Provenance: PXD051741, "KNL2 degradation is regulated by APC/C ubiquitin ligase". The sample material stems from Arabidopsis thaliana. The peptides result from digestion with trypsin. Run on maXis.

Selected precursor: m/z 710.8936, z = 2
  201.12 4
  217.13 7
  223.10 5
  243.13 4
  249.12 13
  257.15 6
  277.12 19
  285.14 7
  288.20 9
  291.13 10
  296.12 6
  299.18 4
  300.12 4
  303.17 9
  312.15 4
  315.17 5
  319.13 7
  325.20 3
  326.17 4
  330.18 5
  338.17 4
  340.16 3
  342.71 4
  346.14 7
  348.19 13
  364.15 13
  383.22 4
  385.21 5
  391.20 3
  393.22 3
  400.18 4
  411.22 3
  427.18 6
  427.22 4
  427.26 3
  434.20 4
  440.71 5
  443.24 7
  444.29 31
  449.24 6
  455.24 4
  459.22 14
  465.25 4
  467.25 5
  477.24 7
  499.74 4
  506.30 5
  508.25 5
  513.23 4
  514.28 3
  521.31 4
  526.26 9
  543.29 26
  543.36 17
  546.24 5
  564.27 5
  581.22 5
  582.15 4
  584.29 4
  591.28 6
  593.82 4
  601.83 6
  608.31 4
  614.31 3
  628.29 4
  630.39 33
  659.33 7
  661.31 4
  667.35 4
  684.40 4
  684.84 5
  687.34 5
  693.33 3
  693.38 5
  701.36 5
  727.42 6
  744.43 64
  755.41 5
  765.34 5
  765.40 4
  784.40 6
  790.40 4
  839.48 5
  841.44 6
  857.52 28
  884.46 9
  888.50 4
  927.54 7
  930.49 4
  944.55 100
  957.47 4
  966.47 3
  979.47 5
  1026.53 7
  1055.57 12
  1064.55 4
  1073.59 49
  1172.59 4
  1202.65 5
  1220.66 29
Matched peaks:
y2 +LR: 288.20
y4 +GV: 444.29
y5 +V: 543.36
y6 +S: 630.39
y7 +N: 744.43
y8 +L: 857.52
y9 +S: 944.55
y10 +E: 1073.59
y11 +F: 1220.66
b2 +SL: 201.12
b3 +F: 348.19
b4 +E: 477.24
b5 +S: 564.27
y4-NH3: 427.26
y10-H2O: 1055.57
y11-H2O: 1202.65
y11-H2O²⁺: 601.83
b3-H2O: 330.18
b4-H2O: 459.22
a4: 449.24
int. FE-CO: 249.12
int. FE: 277.12
int. SLN: 315.17
int. FES-H2O: 346.14
int. FES: 364.15
Candidates:
- SLFESLNSVGVLR - very high
Formula: C63H105N17O20
Share of listed intensity explained: 56%
Observed mass: 1419.773 Da